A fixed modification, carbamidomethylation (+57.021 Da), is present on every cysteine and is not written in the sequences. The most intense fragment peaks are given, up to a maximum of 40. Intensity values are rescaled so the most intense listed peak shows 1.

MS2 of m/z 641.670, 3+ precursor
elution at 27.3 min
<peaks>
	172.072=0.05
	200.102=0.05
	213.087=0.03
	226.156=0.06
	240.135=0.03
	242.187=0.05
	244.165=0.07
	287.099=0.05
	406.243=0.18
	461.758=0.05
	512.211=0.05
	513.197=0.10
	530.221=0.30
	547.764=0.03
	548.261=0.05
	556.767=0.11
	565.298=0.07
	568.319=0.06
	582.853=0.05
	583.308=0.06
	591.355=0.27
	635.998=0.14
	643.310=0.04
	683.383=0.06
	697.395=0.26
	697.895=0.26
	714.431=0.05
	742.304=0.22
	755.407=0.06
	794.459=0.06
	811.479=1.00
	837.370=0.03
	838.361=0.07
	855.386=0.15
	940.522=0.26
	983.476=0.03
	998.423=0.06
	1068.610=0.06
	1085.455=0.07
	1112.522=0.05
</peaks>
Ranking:
- NGDKDPDLKEPSNRLPK, probability 0.99
Elemental formula: C81H135N25O29 | Calculated monoisotopic mass: 1921.9858 Da | Bonds covered: 9 of 16 | Order not shown by the fragments: N1-G2, K4-D5, P6-D7, S12-L15, P16-K17
Peak identities: 172.07 = b2, 213.09 = int. DP, 226.16 = y2-H2O, 242.19 = int. LK, 244.17 = y2, 287.10 = b3, 406.24 = y7++, 461.76 = y8-H2O++, 512.21 = b5-H2O, 513.20 = b5-NH3, 530.22 = b5, 547.76 = b10-H2O++, 556.77 = b10++, 568.32 = int. PSNRL, 583.31 = int. PDLKE, 591.36 = y10++, 636.00 = prec-NH3+++, 697.40 = y12++, 697.90 = y12++ M+1, 714.43 = y6, 742.30 = b7, 794.46 = y7-NH3, 811.48 = y7, 837.37 = b8-H2O, 838.36 = b8-NH3, 855.39 = b8, 940.52 = y8, 983.48 = b9, 1068.61 = y9, 1112.52 = b10

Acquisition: The sample is from Homo sapiens. Experimental condition: strain: U2OS; treatment: hydroxyurea; time: 2 h; extract: His10-SUMO-2 conjugate purification (denaturing). The enzyme used for digestion was trypsin. Ions fragmented via HCD.